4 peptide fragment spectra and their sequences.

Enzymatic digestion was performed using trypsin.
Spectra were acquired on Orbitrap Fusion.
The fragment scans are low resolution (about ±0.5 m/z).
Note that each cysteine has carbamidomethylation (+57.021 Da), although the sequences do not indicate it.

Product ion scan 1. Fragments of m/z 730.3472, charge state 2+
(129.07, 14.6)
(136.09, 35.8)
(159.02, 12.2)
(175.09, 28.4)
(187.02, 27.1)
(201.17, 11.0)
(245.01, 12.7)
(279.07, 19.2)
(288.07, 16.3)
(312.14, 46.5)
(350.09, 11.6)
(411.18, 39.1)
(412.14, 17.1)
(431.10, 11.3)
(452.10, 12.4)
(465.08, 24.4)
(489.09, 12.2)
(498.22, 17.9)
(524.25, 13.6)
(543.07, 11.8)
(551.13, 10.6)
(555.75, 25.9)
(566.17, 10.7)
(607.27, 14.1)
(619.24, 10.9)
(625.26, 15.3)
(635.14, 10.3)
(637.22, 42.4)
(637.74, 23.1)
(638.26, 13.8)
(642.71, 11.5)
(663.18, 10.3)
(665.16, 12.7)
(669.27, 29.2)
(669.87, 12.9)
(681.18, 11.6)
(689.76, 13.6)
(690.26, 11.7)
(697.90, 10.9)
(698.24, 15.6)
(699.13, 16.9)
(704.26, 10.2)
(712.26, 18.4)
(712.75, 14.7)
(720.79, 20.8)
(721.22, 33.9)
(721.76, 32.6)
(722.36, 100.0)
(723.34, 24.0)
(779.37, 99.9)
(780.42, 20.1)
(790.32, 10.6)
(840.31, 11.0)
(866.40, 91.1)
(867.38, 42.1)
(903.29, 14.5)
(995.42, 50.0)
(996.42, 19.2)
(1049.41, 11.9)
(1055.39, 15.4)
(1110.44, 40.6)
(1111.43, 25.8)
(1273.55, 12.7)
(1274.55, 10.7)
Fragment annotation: 175.09 y1, 312.14 y2, 411.18 y3, 524.25 y4, 625.26 y5, 722.36 y6, 779.37 y7, 866.40 y8, 995.42 y9, 498.22 y9++, 1110.44 y10, 555.75 y10++, 1273.55 y11, 637.22 y11++, 187.02 b2, 350.09 b3, 465.08 b4, 681.18 b6, 1049.41 b10, 607.27 y5-H2O, 663.18 b6-H2O, 159.02 a2, 566.17 a5, 721.22 precursor-H2O++, 136.09 Imm-Y, 723.34 y6 isotope, 780.42 y7 isotope, 867.38 y8 isotope, 996.42 y9 isotope, 1111.43 y10 isotope, 1274.55 y11 isotope
Top candidate: GEYDESGPTIVHR
ID confidence: confident, 99%
Modified residues: none | Error: +4.1 ppm

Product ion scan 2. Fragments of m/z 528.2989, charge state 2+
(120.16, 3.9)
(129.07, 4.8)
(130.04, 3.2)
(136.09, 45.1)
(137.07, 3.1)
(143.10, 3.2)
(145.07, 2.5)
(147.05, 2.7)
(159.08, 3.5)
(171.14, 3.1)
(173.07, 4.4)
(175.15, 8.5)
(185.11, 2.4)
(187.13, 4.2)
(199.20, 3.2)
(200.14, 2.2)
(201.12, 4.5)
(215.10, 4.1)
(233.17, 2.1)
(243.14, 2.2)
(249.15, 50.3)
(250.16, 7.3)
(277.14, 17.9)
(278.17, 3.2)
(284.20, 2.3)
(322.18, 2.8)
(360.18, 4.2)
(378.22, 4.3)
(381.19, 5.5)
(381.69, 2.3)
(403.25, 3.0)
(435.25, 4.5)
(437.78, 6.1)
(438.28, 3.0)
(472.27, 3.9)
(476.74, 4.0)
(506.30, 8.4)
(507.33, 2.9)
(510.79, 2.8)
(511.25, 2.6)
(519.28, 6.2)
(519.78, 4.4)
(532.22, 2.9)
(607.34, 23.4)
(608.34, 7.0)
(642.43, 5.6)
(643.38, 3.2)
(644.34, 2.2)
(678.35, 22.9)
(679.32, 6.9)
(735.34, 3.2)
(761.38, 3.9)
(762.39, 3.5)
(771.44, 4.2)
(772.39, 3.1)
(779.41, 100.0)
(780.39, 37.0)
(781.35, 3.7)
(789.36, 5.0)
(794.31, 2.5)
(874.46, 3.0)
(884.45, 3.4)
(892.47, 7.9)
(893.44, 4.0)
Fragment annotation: 175.15 y1, 322.18 y2, 435.25 y3, 506.30 y4, 678.35 y6, 779.41 y7, 892.47 y8, 277.14 b2, 378.22 b3, 761.38 y7-H2O, 874.46 y8-H2O, 360.18 b3-H2O, 532.22 b5-H2O, 249.15 a2, 120.16 Imm-F, 507.33 y4 isotope, 679.32 y6 isotope, 780.39 y7 isotope, 893.44 y8 isotope
Top candidate: YLTTAALFR
ID confidence: probable, 95%
Modified residues: none | Error: +2.0 ppm

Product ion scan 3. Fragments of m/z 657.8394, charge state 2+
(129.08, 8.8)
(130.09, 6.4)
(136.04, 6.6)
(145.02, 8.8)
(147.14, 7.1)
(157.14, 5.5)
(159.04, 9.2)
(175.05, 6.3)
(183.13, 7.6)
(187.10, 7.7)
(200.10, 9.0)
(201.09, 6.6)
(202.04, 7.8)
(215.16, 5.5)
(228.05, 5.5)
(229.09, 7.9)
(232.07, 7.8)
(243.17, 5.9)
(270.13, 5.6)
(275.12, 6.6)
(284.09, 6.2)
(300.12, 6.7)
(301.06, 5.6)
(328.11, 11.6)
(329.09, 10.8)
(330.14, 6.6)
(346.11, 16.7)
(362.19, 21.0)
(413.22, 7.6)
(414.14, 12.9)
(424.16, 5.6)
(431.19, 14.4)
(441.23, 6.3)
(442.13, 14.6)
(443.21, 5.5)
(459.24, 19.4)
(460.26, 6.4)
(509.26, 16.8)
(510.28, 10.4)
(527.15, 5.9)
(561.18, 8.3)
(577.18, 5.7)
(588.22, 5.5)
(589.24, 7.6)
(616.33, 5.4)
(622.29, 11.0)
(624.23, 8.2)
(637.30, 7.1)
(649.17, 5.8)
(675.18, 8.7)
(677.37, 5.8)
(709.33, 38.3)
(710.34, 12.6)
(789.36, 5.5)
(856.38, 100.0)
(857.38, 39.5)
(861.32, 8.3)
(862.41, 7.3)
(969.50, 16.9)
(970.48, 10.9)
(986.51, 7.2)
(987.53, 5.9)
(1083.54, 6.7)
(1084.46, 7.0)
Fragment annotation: 147.14 y1, 275.12 y2, 346.11 y3, 709.33 y6, 856.38 y7, 969.50 b8, 129.08 y1-H2O, 328.11 y3-H2O, 183.13 b2-H2O, 588.22 b5-H2O, 431.19 a4, 442.13 y4-NH3 or b4-NH3, 459.24 y4 or b4, 710.34 y6 isotope, 857.38 y7 isotope, 970.48 b8 isotope
Top candidate: EAEEM[Oxidation]LHLAKK
ID confidence: probable, 95%
Modified residues: oxidation on M5 | Error: -0.5 ppm

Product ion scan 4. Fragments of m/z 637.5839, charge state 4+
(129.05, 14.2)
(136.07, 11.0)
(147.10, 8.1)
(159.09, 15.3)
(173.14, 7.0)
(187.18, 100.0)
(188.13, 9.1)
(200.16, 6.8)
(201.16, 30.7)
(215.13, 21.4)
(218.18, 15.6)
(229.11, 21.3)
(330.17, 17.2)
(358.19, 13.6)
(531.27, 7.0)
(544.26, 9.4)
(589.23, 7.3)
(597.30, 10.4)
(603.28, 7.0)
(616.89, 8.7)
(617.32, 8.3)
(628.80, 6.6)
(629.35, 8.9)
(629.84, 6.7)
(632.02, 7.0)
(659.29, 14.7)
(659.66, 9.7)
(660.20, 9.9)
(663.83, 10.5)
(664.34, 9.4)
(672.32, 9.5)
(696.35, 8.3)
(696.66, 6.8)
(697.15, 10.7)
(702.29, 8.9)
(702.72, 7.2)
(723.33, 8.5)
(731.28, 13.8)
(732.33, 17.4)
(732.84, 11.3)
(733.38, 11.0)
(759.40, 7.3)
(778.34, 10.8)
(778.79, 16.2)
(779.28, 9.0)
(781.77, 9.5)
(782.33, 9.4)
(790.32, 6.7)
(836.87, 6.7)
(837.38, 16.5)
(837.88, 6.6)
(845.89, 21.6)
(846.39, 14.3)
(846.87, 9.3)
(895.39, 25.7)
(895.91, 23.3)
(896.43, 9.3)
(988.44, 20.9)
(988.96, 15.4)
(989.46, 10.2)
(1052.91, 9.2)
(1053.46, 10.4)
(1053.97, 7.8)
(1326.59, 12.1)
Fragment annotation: 147.10 y1, 218.18 y2, 731.28 y7, 1326.59 y13, 663.83 y13++, 732.33 y14++, 781.77 y15++, 845.89 y16++, 895.39 y17++, 988.44 y18++, 1052.91 y19++, 702.72 y19+++, 215.13 b2, 330.17 b3, 129.05 y1-H2O, 200.16 y2-H2O, 201.16 y2-NH3, 723.33 y14-H2O++, 187.18 a2, 544.26 a5, 659.66 y18+++ or b11++, 159.09 Imm-W
Top candidate: TIDLEWVQVHPTGLVKPDDADAK
ID confidence: confident, 99%
Modified residues: none | Error: +1.9 ppm